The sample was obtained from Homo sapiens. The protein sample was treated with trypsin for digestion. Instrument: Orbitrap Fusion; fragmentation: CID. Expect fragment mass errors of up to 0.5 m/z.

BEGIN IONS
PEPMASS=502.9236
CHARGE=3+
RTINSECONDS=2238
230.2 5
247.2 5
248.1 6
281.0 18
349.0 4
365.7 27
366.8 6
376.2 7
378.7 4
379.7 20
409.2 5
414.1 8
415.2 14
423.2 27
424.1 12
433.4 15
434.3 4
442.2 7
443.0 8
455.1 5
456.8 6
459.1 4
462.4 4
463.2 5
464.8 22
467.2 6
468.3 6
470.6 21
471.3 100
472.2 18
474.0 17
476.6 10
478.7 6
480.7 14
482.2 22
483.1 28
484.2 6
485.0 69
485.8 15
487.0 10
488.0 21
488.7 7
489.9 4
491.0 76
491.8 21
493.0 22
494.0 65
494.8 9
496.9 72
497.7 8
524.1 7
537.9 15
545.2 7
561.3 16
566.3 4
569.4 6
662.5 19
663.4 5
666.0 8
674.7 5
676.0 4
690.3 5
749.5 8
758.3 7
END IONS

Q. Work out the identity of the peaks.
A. y1 376.2, b4^2+ 379.7, b5^2+ 423.2, y2 433.4, y2 isotope 434.3, b6-18^2+ 464.8, b6^2+ 474.0, precursor-18^3+ 496.9, b8^2+ 537.9, y4 561.3, b9^2+ 566.3, y5 662.5, y5 isotope 663.4, y6 749.5, b4 758.3

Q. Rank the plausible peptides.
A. (tmt)-AC(cam)C(cam)HSTGAGK(tmt) [98%]

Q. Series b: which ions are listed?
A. b4, b5, b6, b8 and b9.

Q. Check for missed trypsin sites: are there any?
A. Missed cleavages: none.

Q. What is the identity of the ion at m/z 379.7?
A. m/z: 379.7 | Ion: b4^2+ | Description: the first 4 residues (ACCH), charge 2+

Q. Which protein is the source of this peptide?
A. Kinesin-like protein KIF20A (KIF20A, O95235), residues 761 to 770.